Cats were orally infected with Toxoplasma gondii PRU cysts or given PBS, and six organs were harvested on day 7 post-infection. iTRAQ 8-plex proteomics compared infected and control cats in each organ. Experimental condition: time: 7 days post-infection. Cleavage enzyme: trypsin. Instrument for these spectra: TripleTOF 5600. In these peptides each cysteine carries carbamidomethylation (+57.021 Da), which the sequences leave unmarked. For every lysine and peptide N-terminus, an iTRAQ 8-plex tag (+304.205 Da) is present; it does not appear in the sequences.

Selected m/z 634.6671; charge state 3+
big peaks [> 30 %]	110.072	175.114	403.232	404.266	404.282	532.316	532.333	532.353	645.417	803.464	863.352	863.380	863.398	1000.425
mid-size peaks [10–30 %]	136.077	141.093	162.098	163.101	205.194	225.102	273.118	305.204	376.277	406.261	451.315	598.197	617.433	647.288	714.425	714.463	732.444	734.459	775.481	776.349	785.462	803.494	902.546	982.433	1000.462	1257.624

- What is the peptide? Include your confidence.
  {"VQISAVHSEEDIDR": "99%"}

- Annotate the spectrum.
  110.072 is Imm-H | 175.114 is y1 | 273.118 is y2-NH3 | 376.277 is a1 | 403.232 is y3 | 404.282 is b1 | 532.333 is b2 | 617.433 is a3 | 645.417 is b3 | 647.288 is y5 | 732.444 is b4 | 776.349 is y6 | 785.462 is b5-H2O | 803.494 is b5 | 863.380 is y7 | 902.546 is b6 | 982.433 is y8-H2O | 1000.425 is y8

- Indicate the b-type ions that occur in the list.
  b1, b2, b3, b4, b5 and b6.

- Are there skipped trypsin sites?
  Zero missed sites.

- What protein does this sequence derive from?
  Aminotransferase class I/classII large domain-containing protein (GCAT, A0ABI8A3Y7), residues 390 to 403.